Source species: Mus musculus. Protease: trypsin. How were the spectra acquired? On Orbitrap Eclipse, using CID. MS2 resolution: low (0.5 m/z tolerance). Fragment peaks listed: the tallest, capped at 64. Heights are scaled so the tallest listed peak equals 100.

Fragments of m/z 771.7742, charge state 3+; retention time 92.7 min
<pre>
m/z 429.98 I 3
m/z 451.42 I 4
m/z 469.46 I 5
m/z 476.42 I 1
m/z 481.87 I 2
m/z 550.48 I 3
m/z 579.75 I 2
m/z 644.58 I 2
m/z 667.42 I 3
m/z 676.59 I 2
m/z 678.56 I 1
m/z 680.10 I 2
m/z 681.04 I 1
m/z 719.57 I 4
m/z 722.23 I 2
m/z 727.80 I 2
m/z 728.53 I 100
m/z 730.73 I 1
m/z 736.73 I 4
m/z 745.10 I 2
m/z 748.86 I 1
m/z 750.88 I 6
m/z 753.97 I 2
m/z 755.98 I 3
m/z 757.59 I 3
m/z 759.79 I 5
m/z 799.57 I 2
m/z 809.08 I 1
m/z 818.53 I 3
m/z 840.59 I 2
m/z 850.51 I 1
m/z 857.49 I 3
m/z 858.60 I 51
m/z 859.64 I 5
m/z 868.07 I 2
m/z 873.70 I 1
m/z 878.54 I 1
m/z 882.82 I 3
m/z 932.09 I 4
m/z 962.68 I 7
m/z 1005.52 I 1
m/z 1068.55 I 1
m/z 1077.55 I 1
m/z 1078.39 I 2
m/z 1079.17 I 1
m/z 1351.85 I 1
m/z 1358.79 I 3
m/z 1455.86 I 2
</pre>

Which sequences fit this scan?
[TMTpro]-GPNALTPPPTTPEWVK[TMTpro]
Confidence: 0.99

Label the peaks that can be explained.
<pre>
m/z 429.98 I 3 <?>
m/z 451.42 I 4 <y1>
m/z 469.46 I 5 <?>
m/z 476.42 I 1 <?>
m/z 481.87 I 2 <?>
m/z 550.48 I 3 <y2>
m/z 579.75 I 2 <?>
m/z 644.58 I 2 <?>
m/z 667.42 I 3 <b11-H2O 2+>
m/z 676.59 I 2 <b11 2+>
m/z 678.56 I 1 <?>
m/z 680.10 I 2 <y9 2+>
m/z 681.04 I 1 <?>
m/z 719.57 I 4 <?>
m/z 722.23 I 2 <?>
m/z 727.80 I 2 <?>
m/z 728.53 I 100 <y10 2+>
m/z 730.73 I 1 <?>
m/z 736.73 I 4 <?>
m/z 745.10 I 2 <?>
m/z 748.86 I 1 <?>
m/z 750.88 I 6 <?>
m/z 753.97 I 2 <?>
m/z 755.98 I 3 <?>
m/z 757.59 I 3 <b5>
m/z 759.79 I 5 <?>
m/z 799.57 I 2 <?>
m/z 809.08 I 1 <?>
m/z 818.53 I 3 <?>
m/z 840.59 I 2 <?>
m/z 850.51 I 1 <?>
m/z 857.49 I 3 <?>
m/z 858.60 I 51 <b6>
m/z 859.64 I 5 <b6 M+1>
m/z 868.07 I 2 <?>
m/z 873.70 I 1 <?>
m/z 878.54 I 1 <?>
m/z 882.82 I 3 <b14 2+>
m/z 932.09 I 4 <b15 2+>
m/z 962.68 I 7 <y5>
m/z 1005.52 I 1 <?>
m/z 1068.55 I 1 <?>
m/z 1077.55 I 1 <?>
m/z 1078.39 I 2 <?>
m/z 1079.17 I 1 <?>
m/z 1351.85 I 1 <b11>
m/z 1358.79 I 3 <y9>
m/z 1455.86 I 2 <y10>
</pre>

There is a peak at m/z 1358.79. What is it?
The peak at m/z 1358.79 is assigned to y9, which represents the last 9 residues (PPTTPEWVK), charge 1+.

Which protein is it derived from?
Sodium/potassium-transporting ATPase subunit alpha-1 (Atp1a1, Q8VDN2), residues 76 to 91 (shared; other genes: 2).

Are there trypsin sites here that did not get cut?
Zero.

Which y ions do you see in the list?
y1, y2, y5, y9 and y10.